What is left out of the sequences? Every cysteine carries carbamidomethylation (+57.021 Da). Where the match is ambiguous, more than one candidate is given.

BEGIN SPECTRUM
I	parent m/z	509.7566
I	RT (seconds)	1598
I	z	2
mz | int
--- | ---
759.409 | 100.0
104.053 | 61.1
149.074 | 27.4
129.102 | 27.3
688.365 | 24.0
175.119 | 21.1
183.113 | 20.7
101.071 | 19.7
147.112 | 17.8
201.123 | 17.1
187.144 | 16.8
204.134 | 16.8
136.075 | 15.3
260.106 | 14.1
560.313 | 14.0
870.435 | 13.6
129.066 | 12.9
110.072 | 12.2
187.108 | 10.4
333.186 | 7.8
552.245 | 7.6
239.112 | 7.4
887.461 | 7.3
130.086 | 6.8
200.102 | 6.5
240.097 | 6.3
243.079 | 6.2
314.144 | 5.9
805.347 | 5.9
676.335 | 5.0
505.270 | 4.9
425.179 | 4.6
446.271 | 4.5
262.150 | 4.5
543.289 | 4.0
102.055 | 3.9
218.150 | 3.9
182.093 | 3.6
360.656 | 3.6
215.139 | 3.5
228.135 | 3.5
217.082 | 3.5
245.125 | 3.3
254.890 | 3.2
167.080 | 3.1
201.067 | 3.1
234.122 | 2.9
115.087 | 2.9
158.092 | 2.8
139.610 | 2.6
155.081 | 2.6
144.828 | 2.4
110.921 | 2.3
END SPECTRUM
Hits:
  MQAQNLASR: 0.99
Modified residues: none
Explained intensity: 53%
Backbone bonds with an ion: 8 of 8
From protein: Histidine phosphatase family protein (HMPREF9195_00407, A0AA87NUF1)
Location: 33-41
Order not fixed by the main ion series: none
Matched peaks: 175.119: y(1) +R, 262.150: y(2) +S, 333.186: y(3) +A, 446.271: y(4) +L, 560.313: y(5) +N, 688.365: y(6) +Q, 759.409: y(7) +A, 887.461: y(8) +Q, 260.106: b(2) +MQ, 158.092: y(1)-NH3, 245.125: y(2)-NH3, 543.289: y(5)-NH3, 870.435: y(8)-NH3, 243.079: b(2)-NH3, 200.102: int. QA, 228.135: int. NL, 314.144: int. AQN, 101.071: imm. Q, 104.053: imm. M

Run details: Sample conditions: material: cell pellet. Digest: trypsin. MS instrument: Q Exactive.